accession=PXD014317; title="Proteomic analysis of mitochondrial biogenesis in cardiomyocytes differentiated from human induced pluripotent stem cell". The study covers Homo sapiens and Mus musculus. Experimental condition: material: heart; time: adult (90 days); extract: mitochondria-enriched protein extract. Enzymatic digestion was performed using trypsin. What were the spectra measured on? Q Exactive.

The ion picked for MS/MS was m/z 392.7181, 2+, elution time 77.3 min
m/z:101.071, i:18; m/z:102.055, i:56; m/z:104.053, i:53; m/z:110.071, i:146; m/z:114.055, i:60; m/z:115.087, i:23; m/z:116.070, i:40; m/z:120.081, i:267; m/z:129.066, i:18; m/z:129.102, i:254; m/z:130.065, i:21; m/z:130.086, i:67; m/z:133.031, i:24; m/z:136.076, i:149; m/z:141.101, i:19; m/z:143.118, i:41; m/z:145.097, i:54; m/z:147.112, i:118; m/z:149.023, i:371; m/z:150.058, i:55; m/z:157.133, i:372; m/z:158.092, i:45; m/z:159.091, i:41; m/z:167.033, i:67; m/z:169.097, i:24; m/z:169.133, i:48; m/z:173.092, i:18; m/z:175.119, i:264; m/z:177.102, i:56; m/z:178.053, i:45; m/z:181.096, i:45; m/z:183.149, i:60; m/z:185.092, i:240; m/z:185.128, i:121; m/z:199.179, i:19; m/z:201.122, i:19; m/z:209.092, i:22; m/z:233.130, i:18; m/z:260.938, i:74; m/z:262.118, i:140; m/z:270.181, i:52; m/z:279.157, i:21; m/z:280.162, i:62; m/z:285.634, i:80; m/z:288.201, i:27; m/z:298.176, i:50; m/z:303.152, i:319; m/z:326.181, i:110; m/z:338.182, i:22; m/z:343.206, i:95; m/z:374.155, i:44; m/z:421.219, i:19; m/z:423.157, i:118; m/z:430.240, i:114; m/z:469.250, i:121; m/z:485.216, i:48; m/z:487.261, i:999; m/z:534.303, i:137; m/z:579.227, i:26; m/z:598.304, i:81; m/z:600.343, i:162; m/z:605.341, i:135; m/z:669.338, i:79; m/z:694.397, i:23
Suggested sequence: [Acetyl]-AALGSPAR
Estimated probability: 99%
Competing matches: none in contention
Modified residues: acetylation on the N-terminus
Calculated mass: 783.4239 Da
Precursor mass error: -2.9 ppm
Explained intensity: 36%
Bonds covered: 6 of 7
Protein match: Protein FMC1 homolog (Fmc1, Q9CR13)
Position in protein: 2-9
Neutral mass: 783.422 Da
Peak labels: 114.06 = b1 | 158.09 = y1-NH3 | 175.12 = y1 | 185.09 = b2 | 270.18 = a3 | 280.16 = b3-H2O | 298.18 = b3 | 326.18 = y3-NH3 | 343.21 = y3 | 430.24 = y4 | 469.25 = y5-H2O | 487.26 = y5 | 600.34 = y6